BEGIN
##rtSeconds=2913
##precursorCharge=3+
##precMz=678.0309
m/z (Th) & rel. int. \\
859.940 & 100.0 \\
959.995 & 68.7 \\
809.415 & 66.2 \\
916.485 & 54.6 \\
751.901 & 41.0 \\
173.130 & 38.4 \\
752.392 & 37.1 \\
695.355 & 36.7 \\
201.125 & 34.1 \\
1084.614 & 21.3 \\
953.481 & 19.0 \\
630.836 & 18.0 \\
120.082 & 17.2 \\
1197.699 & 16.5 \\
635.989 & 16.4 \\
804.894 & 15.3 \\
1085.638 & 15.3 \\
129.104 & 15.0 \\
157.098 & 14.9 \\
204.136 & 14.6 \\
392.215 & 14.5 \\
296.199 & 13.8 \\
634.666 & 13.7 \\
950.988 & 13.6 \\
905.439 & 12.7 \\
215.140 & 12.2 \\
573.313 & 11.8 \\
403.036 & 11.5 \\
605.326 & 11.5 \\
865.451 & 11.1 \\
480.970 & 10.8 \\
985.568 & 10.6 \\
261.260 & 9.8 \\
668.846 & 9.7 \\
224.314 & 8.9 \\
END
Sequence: LSLTDIEDVVRQAAESTGK (confidence 99%)
PTMs: none; Molecular formula: C85H146N24O33; Backbone bonds with an ion: 9 of 18
Assigned peaks:
ion	m/z
y2	204.14
y4	392.22
y12^2+	630.84
y13^2+	695.36
y14^2+	751.90
y15^2+	809.42
y16^2+	859.94
y17^2+	916.49
y18^2+	960.00
b2	201.13
y1-H2O	129.10
y18-H2O^2+	950.99
b3-H2O	296.20
a2	173.13
internal-LT	215.14

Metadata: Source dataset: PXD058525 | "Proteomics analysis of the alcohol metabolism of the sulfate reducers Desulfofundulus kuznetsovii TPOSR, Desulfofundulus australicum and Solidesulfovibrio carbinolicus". Sample details: material: cells; genotype: wild type; treatment: electron donor: methanol; dose: 20 mM; medium: sulfate basal medium with cobalt and vitamin B12; time: mid-exponential phase. The proteins were cleaved with trypsin. Mass spectrometer: Orbitrap Exploris 480. Fragmentation method: HCD.